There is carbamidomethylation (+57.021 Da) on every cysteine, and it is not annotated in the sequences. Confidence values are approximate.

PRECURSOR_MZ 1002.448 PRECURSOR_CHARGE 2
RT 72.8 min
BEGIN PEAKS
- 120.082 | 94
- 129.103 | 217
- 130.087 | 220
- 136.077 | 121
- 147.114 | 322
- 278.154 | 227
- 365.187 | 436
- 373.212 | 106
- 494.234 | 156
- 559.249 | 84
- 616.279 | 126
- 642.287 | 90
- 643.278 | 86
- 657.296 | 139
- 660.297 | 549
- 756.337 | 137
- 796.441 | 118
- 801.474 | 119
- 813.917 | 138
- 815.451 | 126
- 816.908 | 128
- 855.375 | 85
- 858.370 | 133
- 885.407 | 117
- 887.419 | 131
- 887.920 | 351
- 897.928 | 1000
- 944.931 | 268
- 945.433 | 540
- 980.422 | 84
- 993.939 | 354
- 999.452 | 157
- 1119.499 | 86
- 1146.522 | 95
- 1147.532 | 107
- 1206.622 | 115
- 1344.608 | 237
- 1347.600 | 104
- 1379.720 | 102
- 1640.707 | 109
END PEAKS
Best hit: DN[Deamidated]RTATPQNFSNYESMK [near certain, 99%]
Molecular formula: C83H126N24O32S
Matched intensity: 59%
Cleavages seen: 12 of 16
From protein: Acyl-coenzyme A synthetase ACSM3, mitochondrial (ACSM3, Q53FZ2)
Order not fixed by the main ion series: R3-A5, P7-Q8, S11-N12
Identified fragments: immonium F 120.082; y1-H2O 129.103; y1-NH3 130.087; immonium Y 136.077; y1 147.114; y2 278.154; y3 365.187; y4 494.234; b5 559.249; b6-H2O 642.287; y5 657.296; b6 660.297; y7 858.370; b8 885.407; y15^2 887.419; y16^2 944.931; y16^2+i 945.433; precursor-NH3^2 993.939; b9 999.452; b10 1146.522; b10+i 1147.532; b12 1347.600

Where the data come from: The origin of the sample is Homo sapiens. Sample details: method: Q Exactive, LC-MS/MS. Digest: trypsin. Peptide fragmentation: HCD.